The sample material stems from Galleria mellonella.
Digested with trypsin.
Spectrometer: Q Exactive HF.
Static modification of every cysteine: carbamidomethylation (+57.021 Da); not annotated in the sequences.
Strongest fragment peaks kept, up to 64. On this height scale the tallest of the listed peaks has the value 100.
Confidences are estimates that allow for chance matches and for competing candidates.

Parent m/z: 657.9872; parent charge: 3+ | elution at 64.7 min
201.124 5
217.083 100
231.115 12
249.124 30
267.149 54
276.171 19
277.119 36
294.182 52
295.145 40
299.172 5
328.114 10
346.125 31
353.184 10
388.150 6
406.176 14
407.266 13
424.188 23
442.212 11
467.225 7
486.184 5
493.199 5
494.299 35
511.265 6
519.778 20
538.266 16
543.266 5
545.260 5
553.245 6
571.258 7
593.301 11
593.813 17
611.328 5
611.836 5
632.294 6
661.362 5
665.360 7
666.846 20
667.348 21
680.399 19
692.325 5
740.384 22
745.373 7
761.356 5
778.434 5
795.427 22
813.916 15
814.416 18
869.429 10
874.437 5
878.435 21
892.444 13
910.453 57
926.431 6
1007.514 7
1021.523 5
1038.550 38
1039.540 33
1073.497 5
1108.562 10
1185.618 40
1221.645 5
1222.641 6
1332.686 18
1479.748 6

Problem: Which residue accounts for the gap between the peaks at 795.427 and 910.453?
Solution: Difference 115.026, in line with aspartate (D) (residue mass 115.027).

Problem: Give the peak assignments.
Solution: SL internal 201.124, b2 217.083, EF-CO internal 249.124, FF-CO internal 267.149, y2-H2O 276.171, EF internal 277.119, y2 294.182, FF internal 295.145, b3-H2O 328.114, b3 346.125, EFF-H2O internal 406.176, y3 407.266, EFF internal 424.188, FFF internal 442.212, b4 493.199, y4 494.299, y9-NH3²⁺ 511.265, y9²⁺ 519.778, FFKD internal 538.266, EFFF internal 571.258, y11²⁺ 666.846, y11²⁺ iso1 667.348, y6 680.399, y12²⁺ 740.384, y7 795.427, y13²⁺ 813.916, y13²⁺ iso1 814.416, y14-H2O²⁺ 869.429, y14²⁺ 878.435, y8-H2O 892.444, y8 910.453, y9-NH3 1021.523, y9 1038.550, y10 1185.618, y11 1332.686, y12 1479.748

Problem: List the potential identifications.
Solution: SEEFFFFKDDSVSLFK
Probability correct: 99%

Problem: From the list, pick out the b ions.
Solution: b2, b3 and b4.